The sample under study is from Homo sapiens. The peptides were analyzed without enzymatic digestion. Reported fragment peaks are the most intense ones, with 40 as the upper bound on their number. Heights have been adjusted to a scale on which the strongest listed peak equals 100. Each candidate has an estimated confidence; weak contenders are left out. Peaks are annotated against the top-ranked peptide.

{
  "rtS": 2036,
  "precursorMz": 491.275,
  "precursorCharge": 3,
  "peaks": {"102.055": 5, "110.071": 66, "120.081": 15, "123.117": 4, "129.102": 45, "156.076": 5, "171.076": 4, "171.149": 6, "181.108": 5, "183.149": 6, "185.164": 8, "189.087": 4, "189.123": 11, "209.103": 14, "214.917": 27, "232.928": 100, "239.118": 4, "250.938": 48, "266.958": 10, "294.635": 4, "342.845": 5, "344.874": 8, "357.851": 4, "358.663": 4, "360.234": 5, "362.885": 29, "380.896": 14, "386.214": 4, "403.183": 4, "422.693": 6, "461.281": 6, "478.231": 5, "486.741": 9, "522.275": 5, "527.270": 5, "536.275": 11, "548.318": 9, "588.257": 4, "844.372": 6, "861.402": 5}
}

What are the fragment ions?
| m/z | ion |
|---|---|
| 110.071 | Imm-H |
| 181.108 | a2 |
| 189.123 | y2 |
| 209.103 | b2 |
| 294.635 | b6^2 |
| 358.663 | b7^2 |
| 403.183 | b4 |
| 422.693 | b8^2 |
| 478.231 | b9-NH3^2 |
| 486.741 | b9^2 |
| 527.270 | b10-H2O^2 |
| 536.275 | b10^2 |
| 588.257 | b6 |
| 844.372 | b8 |

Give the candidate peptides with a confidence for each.
  HAGHGQQQKVIVVA, 99%

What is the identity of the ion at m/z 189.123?
m/z 189.123 is assigned as y2, that is, the last 2 residues (VA), charge 1+.